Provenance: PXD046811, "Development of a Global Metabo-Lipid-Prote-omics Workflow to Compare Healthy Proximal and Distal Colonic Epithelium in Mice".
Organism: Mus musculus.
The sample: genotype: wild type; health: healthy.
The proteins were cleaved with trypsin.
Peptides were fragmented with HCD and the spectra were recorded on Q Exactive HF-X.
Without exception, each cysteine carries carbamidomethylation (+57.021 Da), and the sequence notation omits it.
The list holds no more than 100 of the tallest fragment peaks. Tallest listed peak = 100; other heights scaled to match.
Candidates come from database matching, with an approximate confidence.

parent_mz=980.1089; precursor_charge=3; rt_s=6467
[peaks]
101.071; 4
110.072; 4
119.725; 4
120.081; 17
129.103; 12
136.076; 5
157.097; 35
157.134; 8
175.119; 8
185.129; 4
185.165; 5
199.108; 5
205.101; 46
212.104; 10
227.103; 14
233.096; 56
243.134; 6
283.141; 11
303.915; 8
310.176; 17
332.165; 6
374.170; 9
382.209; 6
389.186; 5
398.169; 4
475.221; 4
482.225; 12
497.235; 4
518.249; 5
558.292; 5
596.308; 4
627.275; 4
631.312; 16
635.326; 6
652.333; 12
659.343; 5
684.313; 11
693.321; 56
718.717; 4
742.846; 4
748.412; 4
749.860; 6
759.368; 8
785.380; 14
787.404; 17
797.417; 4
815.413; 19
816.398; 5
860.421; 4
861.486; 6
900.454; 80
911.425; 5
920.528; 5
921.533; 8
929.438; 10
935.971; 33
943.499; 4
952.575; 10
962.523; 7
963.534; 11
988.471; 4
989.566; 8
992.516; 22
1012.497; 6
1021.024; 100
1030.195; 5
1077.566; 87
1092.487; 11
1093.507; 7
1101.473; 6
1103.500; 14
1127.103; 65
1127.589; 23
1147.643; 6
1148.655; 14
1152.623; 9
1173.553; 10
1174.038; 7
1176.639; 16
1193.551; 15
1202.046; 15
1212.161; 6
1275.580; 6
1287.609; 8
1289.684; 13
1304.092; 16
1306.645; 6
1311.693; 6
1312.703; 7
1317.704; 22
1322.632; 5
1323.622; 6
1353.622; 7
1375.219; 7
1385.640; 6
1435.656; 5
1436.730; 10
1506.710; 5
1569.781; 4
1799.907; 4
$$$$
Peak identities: [(310.176, "y2"), (482.225, "y4"), (652.333, "y6"), (929.438, "y8"), (1193.551, "y10"), (1306.645, "y11"), (1506.710, "y13"), (1202.046, "y21^2"), (1275.580, "y22^2"), (1304.092, "y23^2"), (1353.622, "y24^2"), (233.096, "b2"), (332.165, "b3"), (389.186, "b4"), (129.103, "y1-18"), (911.425, "y8-18"), (518.249, "b5-18"), (205.101, "a2"), (110.072, "imm. H"), (120.081, "imm. F"), (136.076, "imm. Y")]
Rank 1: TMVGFGPEDDHFVAELTYNYGIGDYK, 0.90
Mods: none
Theoretical neutral mass: 2937.3167 Da
Precursor mass error: -4.0 ppm
Matched intensity: 21%
Bond coverage: 11 of 25
Source protein: Glyoxalase domain-containing protein 4 (Glod4, Q9CPV4)
Location: 56-81
Organism: Mus musculus
Neutral mass: 2937.305 Da
Residues whose order the peaks leave open: T1-M2, G6-V13, A14-E15, T17-Y18, N19-Y20, G21-I22, G23-D24, Y25-K26